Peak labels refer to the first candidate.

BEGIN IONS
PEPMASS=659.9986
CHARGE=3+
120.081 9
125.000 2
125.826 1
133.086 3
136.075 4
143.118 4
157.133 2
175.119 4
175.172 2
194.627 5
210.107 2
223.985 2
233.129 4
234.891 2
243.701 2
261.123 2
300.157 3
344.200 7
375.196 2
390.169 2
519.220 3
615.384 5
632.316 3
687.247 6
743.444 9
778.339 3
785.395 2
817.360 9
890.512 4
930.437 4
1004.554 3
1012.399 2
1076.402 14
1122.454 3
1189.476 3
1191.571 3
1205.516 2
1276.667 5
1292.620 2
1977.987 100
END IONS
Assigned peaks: 175.119 = y1 +R, 194.627 = y3²⁺ +GR, 344.200 = y6²⁺ +LAD, 1276.667 = y11, 817.360 = b7, 930.437 = b8 +L, 785.395 = y7-NH3, 1977.987 = prec, 120.081 = imm. F
Peptide candidates:
* ARMEVDDLFVDLADGRR, probability 0.90
Modified residues: none | Chemical formula: C83H136N26O28S | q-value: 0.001 | Observed mass: 1976.974 Da

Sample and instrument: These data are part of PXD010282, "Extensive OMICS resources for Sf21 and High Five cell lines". Organisms in this study: Spodoptera frugiperda and Trichoplusia ni. Conditions of this sample: strain: High Five; material: cells; extract: tryptic peptides, high pH reversed-phase prefractionated; method: MaxQuant Andromeda peak list, HCD FTMS. Protease: trypsin. Note that fragments of known charge are reported as if singly charged.